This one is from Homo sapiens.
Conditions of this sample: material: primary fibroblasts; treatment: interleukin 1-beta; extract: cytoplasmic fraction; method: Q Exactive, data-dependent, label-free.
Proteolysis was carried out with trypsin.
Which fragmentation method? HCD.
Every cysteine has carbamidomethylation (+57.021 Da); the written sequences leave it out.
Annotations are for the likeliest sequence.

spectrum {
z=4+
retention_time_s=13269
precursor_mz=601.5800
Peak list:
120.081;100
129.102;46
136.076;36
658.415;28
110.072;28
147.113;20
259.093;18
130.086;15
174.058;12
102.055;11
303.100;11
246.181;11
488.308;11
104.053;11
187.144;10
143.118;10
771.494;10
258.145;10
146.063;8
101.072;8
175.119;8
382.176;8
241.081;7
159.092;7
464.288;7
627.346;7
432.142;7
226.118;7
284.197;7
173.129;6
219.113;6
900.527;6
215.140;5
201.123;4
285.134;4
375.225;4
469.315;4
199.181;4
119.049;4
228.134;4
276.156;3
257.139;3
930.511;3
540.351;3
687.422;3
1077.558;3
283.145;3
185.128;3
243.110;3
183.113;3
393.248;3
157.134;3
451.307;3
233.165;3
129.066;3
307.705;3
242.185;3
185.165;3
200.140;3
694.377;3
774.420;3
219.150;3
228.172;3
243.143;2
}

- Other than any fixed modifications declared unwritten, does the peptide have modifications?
  Negative.

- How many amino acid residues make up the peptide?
  A total of 20 residues.

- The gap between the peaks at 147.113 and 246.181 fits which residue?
  The spacing comes out at 99.068. That corresponds to valine (V), residue mass 99.068.

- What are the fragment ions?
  {"Imm-Q": 101.07, "Imm-H": 110.07, "Imm-F": 120.08, "y1-H2O": 129.10, "y1-NH3": 130.09, "Imm-Y": 136.08, "y1": 147.11, "LA-CO internal": 157.13, "LA internal": 185.13, "a2": 200.14, "AF internal": 219.11, "b2": 228.13, "y2-H2O": 228.17, "KL internal": 242.19, "NQ internal": 243.11, "NK internal": 243.14, "y2": 246.18, "FH-CO internal": 257.14, "FH internal": 285.13, "FYA internal": 382.18, "y3": 393.25, "b4-H2O": 451.31, "y4": 464.29, "b4": 469.32, "b5": 540.35, "y5": 627.35, "b6": 687.42, "y6": 774.42, "y8": 930.51}

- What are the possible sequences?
  LNKLAFLNQFHFGVFYAFVK
Match confidence: confident, 99%

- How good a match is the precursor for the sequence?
  The error is -1.3 ppm, given a calculated m/z of 601.5808.